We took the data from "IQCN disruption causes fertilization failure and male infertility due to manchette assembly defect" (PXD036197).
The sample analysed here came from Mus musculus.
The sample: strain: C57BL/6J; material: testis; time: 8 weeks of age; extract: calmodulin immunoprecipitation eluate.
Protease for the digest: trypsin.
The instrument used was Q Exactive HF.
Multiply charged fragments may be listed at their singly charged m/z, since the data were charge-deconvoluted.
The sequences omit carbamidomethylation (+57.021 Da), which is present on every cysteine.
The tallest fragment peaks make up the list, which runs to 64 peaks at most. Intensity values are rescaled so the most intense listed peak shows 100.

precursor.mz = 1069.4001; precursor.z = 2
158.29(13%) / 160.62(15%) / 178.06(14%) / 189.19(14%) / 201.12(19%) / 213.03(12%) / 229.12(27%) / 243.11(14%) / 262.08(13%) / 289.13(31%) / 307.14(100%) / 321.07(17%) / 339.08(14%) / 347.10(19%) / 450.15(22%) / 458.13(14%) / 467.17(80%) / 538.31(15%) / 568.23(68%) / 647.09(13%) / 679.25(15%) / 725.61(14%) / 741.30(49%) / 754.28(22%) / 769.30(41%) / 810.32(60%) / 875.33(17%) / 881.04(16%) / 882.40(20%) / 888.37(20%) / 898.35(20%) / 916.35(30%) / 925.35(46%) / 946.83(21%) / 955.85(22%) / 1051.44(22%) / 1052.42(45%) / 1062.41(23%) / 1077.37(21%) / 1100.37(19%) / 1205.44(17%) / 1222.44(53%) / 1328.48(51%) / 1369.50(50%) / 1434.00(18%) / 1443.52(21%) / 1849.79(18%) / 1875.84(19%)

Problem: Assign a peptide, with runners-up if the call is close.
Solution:
1. VECGEGHFCHDNQTCCK (very strong, 99%)

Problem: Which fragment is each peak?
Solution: 307.14 = y2 | 467.17 = y3 | 568.23 = y4 | 810.32 = y6 | 925.35 = y7 | 1062.41 = y8 | 1222.44 = y9 | 1369.50 = y10 | 875.33 = y14++ | 229.12 = b2 | 769.30 = b7 | 916.35 = b8 | 1328.48 = b11 | 289.13 = y2-H2O | 450.15 = y3-NH3 | 679.25 = y5-NH3 | 946.83 = y15-NH3++ | 898.35 = b8-H2O | 201.12 = a2 | 741.30 = a7 | 888.37 = a8 | 243.11 = int. NQ | 262.08 = int. TC | 321.07 = int. CC | 347.10 = int. ECG

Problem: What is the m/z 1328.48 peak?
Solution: m/z 1328.48 is assigned as b11, that is, the first 11 residues (VECGEGHFCHD), charge 1+.

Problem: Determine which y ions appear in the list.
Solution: y2, y3, y4, y6, y7, y8, y9, y10 and y14.